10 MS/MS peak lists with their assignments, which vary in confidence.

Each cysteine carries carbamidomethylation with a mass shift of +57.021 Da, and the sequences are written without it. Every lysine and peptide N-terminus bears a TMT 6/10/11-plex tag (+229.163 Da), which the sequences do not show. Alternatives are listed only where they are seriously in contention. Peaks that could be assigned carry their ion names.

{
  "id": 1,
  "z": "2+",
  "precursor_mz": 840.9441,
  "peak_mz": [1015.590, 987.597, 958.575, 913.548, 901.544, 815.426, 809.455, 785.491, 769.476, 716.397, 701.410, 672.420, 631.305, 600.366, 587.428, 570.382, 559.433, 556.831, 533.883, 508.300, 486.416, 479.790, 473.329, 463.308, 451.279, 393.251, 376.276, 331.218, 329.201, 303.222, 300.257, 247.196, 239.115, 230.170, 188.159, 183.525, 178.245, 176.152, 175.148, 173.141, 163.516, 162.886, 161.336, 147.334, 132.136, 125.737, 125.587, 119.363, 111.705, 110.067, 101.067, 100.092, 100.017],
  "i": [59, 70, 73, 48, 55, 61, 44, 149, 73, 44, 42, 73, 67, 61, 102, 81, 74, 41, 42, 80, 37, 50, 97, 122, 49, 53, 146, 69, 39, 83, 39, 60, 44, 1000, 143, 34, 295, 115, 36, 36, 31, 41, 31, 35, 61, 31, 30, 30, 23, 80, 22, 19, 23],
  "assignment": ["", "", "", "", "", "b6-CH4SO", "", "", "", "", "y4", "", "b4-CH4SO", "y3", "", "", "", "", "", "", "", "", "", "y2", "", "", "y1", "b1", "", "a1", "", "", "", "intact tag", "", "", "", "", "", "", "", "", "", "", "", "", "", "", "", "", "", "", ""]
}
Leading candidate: TM(ox)GCLATTHSK
Posterior probability: 90%
Modified residues: oxidation on M2

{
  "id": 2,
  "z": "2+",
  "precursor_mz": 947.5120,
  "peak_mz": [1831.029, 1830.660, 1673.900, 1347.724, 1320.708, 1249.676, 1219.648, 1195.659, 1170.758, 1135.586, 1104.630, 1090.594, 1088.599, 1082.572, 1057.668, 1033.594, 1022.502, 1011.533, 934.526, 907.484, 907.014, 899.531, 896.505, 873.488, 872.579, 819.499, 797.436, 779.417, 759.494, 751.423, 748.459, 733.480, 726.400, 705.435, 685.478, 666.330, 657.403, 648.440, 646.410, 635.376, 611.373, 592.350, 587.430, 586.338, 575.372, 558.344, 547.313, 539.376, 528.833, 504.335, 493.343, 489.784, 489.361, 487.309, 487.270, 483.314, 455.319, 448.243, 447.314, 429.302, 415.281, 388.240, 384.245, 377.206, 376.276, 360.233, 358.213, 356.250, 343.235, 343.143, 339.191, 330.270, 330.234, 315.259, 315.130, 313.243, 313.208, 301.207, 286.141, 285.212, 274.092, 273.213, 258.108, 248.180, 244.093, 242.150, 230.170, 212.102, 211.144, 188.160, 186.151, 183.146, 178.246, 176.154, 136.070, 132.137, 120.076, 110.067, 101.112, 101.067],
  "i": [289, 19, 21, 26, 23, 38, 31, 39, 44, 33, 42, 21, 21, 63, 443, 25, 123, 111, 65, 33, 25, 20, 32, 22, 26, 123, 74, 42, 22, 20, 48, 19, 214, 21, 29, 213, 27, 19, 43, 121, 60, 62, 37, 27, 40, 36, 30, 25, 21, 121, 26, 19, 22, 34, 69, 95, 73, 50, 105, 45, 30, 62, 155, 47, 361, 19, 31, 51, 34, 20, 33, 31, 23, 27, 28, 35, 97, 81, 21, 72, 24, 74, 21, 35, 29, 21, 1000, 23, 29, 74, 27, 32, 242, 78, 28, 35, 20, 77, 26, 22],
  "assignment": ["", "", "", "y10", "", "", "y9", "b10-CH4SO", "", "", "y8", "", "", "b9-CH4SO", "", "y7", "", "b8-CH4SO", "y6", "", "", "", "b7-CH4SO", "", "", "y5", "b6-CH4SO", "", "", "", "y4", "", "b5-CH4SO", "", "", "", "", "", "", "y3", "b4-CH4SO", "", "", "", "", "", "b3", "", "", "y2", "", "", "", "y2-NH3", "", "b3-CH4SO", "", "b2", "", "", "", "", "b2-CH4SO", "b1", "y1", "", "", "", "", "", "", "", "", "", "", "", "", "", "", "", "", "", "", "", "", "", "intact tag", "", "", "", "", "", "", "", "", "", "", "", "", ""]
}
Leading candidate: M(ox)AVQDAVDALMQK
Posterior probability: 99%
Modified residues: oxidation on M1

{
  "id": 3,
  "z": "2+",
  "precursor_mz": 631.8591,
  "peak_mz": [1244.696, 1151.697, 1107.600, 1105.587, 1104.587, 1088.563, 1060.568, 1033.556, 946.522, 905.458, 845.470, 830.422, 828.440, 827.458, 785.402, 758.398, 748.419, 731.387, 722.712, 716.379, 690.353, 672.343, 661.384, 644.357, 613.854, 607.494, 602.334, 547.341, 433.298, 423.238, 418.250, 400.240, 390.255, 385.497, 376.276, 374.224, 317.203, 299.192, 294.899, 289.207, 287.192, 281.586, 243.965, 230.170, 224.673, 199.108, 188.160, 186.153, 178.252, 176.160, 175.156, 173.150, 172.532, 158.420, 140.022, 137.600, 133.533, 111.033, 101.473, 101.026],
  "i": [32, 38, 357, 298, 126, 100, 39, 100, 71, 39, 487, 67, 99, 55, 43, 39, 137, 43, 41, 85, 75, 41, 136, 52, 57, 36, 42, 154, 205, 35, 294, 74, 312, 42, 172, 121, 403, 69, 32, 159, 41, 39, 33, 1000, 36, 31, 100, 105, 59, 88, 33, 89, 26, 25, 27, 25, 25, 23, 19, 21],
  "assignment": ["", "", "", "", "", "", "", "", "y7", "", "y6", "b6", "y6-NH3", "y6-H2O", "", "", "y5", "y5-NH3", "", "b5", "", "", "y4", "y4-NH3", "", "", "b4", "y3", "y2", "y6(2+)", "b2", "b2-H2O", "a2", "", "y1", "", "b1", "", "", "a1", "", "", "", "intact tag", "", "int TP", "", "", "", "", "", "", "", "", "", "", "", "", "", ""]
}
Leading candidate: STPSNNGK
Posterior probability: 99%
Modified residues: only the fixed ones

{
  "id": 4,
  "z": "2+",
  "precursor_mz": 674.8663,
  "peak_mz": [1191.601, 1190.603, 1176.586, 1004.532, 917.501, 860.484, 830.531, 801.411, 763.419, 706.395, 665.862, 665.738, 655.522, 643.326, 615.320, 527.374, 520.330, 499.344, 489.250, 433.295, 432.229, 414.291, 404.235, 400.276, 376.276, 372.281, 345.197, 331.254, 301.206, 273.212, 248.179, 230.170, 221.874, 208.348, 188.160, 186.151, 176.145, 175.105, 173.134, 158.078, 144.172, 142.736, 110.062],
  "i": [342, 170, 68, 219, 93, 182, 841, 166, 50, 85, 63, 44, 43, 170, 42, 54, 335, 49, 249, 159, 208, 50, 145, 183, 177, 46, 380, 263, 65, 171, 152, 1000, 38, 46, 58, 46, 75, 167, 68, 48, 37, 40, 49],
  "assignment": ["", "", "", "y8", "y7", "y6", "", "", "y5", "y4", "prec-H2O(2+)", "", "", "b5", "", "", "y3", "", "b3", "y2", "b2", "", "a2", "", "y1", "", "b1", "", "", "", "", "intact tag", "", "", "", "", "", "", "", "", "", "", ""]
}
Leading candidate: DSGPGWSGK
Posterior probability: 99%
Modified residues: only the fixed ones

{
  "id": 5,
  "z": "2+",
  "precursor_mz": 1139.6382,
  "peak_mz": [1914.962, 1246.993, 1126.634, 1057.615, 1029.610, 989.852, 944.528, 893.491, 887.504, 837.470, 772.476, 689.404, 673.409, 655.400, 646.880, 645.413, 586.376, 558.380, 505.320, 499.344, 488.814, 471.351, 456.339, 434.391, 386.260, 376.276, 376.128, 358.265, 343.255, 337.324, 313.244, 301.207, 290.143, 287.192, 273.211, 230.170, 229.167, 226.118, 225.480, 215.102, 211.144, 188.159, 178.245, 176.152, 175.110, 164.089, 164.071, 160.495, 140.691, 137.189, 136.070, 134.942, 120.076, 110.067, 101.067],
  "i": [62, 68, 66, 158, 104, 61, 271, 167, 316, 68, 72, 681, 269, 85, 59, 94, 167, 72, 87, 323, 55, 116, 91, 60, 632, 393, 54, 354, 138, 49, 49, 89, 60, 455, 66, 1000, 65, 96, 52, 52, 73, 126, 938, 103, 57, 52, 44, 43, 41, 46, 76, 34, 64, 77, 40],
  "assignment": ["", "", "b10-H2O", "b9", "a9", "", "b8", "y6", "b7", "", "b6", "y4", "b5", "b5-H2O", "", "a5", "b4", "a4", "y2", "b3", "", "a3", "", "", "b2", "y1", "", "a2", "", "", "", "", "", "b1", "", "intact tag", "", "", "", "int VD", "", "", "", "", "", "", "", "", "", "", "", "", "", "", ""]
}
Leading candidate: GVISSVDGISLQGFPSEK
Posterior probability: 99%
Modified residues: only the fixed ones

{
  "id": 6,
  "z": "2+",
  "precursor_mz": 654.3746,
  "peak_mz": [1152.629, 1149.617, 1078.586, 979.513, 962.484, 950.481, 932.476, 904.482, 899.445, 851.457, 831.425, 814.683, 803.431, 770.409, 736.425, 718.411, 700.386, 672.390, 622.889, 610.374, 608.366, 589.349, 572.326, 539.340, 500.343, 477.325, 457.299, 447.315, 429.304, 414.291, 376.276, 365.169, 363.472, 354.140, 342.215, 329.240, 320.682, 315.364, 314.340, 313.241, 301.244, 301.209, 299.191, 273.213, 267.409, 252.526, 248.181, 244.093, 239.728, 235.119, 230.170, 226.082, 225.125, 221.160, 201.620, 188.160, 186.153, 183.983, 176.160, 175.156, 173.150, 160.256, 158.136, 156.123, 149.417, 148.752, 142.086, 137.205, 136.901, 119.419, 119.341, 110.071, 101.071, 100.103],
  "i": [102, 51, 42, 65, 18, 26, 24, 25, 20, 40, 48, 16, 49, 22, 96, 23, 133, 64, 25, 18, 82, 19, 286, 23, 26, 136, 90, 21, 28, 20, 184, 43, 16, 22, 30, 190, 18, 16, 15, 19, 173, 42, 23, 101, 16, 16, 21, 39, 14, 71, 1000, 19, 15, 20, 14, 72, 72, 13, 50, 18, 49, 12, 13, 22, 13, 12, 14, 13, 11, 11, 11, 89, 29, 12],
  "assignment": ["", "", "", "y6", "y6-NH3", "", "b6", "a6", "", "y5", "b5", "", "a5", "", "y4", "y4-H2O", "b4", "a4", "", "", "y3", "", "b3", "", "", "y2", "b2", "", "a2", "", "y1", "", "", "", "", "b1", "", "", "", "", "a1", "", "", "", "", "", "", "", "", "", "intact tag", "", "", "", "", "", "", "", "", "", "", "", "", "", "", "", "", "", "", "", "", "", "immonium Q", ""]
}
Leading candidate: VQDQMTK
Posterior probability: 99%
Modified residues: only the fixed ones

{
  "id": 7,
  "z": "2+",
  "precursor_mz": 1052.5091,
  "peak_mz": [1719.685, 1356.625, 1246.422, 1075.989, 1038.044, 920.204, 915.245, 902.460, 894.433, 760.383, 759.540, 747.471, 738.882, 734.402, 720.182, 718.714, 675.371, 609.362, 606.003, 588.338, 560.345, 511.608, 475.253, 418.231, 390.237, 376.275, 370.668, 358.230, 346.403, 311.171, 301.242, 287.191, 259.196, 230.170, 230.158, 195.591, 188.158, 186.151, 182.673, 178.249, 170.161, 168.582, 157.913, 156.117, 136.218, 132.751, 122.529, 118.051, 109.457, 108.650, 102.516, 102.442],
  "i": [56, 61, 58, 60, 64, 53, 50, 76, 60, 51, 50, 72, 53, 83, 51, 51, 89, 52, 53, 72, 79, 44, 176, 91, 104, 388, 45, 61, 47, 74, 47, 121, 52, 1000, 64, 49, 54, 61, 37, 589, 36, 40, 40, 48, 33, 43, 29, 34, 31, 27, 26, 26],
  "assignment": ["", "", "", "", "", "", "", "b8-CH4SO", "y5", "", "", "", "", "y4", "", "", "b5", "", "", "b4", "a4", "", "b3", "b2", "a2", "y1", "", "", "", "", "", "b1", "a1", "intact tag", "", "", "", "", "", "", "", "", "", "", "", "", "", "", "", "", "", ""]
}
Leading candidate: GMGLSM(ox)GSMICGWDK
Posterior probability: 55%
Competing matches: GMGLSMGSM(ox)ICGWDK, 45%

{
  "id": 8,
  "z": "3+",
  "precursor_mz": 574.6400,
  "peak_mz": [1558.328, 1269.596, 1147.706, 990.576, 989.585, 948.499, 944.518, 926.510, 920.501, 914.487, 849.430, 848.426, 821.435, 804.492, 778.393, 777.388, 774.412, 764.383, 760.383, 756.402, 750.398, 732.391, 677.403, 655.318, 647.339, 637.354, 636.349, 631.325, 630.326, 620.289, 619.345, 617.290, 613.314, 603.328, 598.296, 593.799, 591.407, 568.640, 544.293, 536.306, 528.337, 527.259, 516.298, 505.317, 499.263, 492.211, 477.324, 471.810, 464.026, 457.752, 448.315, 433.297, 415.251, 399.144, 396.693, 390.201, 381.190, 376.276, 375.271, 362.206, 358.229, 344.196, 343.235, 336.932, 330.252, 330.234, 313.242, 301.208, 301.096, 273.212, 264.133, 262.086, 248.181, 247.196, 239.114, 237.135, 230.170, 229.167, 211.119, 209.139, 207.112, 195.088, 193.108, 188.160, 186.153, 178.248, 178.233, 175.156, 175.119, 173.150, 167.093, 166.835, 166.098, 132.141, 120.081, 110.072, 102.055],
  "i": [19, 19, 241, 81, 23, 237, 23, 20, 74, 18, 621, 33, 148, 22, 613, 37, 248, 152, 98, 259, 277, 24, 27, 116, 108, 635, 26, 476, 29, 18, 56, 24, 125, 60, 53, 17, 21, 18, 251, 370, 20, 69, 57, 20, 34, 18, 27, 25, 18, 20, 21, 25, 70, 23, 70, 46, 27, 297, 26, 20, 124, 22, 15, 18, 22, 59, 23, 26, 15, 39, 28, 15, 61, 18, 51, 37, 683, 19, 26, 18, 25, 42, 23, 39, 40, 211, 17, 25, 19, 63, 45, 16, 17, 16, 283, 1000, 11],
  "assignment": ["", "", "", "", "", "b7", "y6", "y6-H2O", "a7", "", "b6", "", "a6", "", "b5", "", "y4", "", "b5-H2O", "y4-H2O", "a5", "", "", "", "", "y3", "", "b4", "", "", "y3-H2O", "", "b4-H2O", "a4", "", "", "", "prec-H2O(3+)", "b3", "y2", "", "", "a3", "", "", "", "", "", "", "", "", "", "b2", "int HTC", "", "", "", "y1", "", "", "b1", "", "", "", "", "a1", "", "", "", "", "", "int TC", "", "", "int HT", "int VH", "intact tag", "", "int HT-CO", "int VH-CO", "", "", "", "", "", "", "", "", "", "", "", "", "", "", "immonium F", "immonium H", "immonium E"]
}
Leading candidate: QGESFAVHTCK
Posterior probability: 99%
Modified residues: only the fixed ones

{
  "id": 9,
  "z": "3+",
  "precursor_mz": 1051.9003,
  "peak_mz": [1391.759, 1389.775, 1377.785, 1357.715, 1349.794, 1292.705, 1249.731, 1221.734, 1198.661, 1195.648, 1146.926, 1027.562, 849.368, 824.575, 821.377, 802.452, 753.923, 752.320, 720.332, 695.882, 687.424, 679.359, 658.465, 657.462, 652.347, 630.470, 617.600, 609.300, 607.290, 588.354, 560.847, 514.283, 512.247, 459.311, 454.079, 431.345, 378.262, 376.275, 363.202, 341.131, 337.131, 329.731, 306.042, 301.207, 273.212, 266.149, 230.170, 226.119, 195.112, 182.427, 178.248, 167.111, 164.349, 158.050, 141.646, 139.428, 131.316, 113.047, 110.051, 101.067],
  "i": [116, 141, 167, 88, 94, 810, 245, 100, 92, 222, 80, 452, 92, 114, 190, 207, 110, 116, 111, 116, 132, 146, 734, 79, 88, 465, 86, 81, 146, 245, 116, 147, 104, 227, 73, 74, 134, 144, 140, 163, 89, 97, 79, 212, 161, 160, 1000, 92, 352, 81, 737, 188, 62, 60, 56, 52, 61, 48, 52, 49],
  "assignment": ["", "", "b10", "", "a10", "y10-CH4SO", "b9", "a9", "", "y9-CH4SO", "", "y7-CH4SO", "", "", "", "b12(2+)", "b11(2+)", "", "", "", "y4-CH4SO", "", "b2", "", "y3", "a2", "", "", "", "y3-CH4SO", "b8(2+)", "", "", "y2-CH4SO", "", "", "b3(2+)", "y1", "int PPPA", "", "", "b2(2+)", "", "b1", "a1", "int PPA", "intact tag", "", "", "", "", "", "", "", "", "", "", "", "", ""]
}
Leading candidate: AKPPPGGGEQEPPPPPAPQDVEM(ox)K
Posterior probability: 90%
Modified residues: oxidation on M23

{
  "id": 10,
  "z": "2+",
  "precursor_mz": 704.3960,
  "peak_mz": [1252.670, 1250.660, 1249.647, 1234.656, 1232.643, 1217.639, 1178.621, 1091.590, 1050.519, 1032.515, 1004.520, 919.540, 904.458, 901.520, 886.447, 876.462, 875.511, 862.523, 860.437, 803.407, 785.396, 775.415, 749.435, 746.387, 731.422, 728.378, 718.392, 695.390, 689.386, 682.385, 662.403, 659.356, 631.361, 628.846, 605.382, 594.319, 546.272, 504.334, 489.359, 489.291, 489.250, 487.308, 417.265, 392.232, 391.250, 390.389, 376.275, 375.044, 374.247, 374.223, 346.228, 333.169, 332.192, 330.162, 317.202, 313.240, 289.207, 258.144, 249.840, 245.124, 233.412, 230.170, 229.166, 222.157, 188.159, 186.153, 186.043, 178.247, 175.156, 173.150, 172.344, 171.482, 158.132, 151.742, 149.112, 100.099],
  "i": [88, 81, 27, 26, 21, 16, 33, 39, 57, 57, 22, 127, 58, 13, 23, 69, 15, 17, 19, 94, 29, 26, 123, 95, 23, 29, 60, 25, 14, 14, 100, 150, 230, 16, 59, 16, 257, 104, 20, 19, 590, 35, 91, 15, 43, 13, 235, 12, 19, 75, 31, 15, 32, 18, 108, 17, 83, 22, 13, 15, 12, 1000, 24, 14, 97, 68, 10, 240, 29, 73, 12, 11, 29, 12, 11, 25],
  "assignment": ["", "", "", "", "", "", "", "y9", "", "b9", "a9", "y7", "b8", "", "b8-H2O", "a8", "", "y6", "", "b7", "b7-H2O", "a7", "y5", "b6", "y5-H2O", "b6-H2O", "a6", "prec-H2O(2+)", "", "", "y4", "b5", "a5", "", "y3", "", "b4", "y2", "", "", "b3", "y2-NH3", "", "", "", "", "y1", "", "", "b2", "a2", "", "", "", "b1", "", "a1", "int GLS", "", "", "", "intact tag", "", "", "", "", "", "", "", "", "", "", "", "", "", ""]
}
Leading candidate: SGDGLSGTQK
Posterior probability: 99%
Modified residues: only the fixed ones

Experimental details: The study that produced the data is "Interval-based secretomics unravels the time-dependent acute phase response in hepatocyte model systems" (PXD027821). Sample origin: Homo sapiens. Digested with trypsin. Measurements were performed with Q Exactive as the instrument.